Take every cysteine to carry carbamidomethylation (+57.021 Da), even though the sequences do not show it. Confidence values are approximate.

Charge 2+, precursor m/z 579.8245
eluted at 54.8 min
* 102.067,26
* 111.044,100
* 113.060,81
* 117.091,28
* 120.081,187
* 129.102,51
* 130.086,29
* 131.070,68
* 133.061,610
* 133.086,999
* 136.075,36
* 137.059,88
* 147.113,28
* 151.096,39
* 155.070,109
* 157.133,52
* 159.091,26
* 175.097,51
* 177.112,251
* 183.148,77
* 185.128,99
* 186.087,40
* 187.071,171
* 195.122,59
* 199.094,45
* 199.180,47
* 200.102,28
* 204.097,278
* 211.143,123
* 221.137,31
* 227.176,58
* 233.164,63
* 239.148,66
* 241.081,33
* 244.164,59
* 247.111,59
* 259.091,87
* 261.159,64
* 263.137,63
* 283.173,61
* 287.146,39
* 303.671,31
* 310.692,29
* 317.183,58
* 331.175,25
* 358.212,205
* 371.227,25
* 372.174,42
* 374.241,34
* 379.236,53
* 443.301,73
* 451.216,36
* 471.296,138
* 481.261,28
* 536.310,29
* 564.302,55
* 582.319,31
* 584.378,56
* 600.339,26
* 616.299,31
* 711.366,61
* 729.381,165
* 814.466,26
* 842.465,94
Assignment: EELPLFILAN [secure]
Modifications: none
Molecular formula: C55H87N11O16
Theoretical neutral mass: 1157.6332 Da
Precursor error: +1.1 ppm
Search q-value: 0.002
Peak labels: 133.06 y1, 204.10 y2, 358.21 internal PLF, 120.08 imm(F), 187.07 y2-NH3, 729.38 b6, 471.30 internal LPLF, 842.47 b7, 259.09 b2, 711.37 b6-H2O, 317.18 y3, 584.38 internal PLFIL, 564.30 b5-H2O, 372.17 b3, 186.09 y2-H2O, 451.22 b4-H2O, 374.24 internal LFI, 241.08 b2-H2O, 582.32 b5, 814.47 a7

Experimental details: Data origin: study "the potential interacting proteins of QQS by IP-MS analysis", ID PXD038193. Organism(s): Arabidopsis thaliana. Anthers at flower stages 12-15 were collected; proteins were immunoprecipitated via the FLAG or GFP tag and analysed by LC-MS/MS on an LTQ instrument. Protease for the digest: trypsin. Acquired on LTQ with HCD.